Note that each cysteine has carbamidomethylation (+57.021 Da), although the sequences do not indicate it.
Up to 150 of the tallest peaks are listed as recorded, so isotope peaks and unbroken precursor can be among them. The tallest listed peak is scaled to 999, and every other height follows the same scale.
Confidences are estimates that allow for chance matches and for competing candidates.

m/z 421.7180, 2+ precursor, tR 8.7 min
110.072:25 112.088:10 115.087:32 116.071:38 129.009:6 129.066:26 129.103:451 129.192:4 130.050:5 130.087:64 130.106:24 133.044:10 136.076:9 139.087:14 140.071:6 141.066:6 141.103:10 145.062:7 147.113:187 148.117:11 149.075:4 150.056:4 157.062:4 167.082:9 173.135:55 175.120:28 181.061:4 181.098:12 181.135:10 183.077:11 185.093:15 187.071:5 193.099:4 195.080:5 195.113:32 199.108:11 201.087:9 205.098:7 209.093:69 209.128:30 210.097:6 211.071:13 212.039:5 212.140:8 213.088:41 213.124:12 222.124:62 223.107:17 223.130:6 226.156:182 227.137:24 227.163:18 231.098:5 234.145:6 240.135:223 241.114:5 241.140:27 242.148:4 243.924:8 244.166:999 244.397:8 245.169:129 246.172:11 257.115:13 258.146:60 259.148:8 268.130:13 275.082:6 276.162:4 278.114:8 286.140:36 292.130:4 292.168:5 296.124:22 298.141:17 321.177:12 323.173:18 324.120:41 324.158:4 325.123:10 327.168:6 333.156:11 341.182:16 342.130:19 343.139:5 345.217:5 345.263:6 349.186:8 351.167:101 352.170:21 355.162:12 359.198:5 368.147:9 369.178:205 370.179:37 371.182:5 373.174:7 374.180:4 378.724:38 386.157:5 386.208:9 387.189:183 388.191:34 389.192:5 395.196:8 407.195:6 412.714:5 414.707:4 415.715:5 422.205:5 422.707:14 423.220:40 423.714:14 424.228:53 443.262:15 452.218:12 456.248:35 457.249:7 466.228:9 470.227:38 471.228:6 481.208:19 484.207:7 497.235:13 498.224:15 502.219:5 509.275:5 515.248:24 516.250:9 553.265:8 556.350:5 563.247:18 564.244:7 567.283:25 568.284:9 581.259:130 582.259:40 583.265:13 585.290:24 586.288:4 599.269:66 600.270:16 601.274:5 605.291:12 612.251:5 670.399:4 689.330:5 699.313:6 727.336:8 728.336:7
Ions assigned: 147.113 y1, 244.166 y2, 456.248 y4, 585.290 y5, 258.146 b2, 387.189 b3, 599.269 b5, 129.103 y1-H2O, 130.087 y1-NH3, 226.156 y2-H2O, 227.137 y2-NH3, 341.182 y3-H2O, 567.283 y5-H2O, 240.135 b2-H2O, 369.178 b3-H2O, 466.228 b4-H2O, 581.259 b5-H2O, 412.714 parent-H2O 2+, 185.093 internal-PD-CO, 213.088 internal-PD, 324.120 internal-EPD-H2O, 342.130 internal-EPD, 470.227 internal-KEPD, 148.117 y1 iso1, 241.140 b2-H2O iso1, 245.169 y2 iso1, 246.172 y2 iso2, 259.148 b2 iso1, 325.123 internal-EPD-H2O iso1, 370.179 b3-H2O iso1, 371.182 b3-H2O iso2, 388.191 b3 iso1, 389.192 b3 iso2, 457.249 y4 iso1, 471.228 internal-KEPD iso1, 568.284 y5-H2O iso1, 582.259 b5-H2O iso1, 583.265 b5-H2O iso2, 586.288 y5 iso1, 600.270 b5 iso1, 601.274 b5 iso2
Proposed sequence: EKEPDPK (0.90)
Modifications: none
Precursor mass error: +3.9 ppm
Bond coverage: 4 of 6
Protein match: Interferon regulatory factor 1 (IRF1, P10914)
Protein positions: 69-75
Observed mass: 841.421 Da
Termini: one end was not made by the enzyme
Stretches of unproven order: E1-K2, P4-D5

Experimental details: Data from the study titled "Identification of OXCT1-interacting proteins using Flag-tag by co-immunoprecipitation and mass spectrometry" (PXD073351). The sample material stems from Homo sapiens. The study asks how the ketone body enzyme OXCT1, which enters the nucleus after glucose deprivation, acts in liver cancer cells and affects immunotherapy response. Flag-tagged OXCT1 or empty vector was expressed in Huh7 cells with or without glucose deprivation, and interacting proteins were identified by Flag immunoprecipitation and mass spectrometry. Peptides were generated by digestion with trypsin. Instrument: Q Exactive HF-X, HCD.